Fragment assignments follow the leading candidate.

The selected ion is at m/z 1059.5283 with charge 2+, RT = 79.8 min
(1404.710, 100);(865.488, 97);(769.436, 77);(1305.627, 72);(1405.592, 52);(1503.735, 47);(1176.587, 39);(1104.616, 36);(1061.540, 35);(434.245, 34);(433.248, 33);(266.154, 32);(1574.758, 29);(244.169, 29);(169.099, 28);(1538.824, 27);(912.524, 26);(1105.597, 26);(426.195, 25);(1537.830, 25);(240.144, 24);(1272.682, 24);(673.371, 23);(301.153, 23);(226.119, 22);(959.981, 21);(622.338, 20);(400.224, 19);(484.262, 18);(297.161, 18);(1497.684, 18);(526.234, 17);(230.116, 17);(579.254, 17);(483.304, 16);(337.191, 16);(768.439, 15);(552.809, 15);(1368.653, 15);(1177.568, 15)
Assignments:
* 1061.540 = y10
* 1176.587 = y11 +D
* 1305.627 = y12 +E
* 1503.735 = y14 +VV
* 1574.758 = y15 +A
* 526.234 = b5-H2O
* 230.116 = a2
* 301.153 = a3
Candidate: EQANTAVVEDGSDC(+57.02)LAAVLR [highly likely]
Modifications: carbamidomethylation on C14; Molecular formula: C86H144N26O34S; Theoretical neutral mass: 2117.0059 Da; Error: +17.1 ppm; Share of listed intensity explained: 22%; Cleavages seen: 5 of 19; Organism: Homo sapiens; Stretches of unproven order: E1-T5, G11-R20

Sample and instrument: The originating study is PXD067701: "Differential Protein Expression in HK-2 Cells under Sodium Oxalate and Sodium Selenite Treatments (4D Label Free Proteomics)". The biological material was derived from Homo sapiens. Recorded for this sample: strain: HK-2; material: cells. Enzymatic digestion was performed using trypsin. Instrument: Q Exactive, HCD.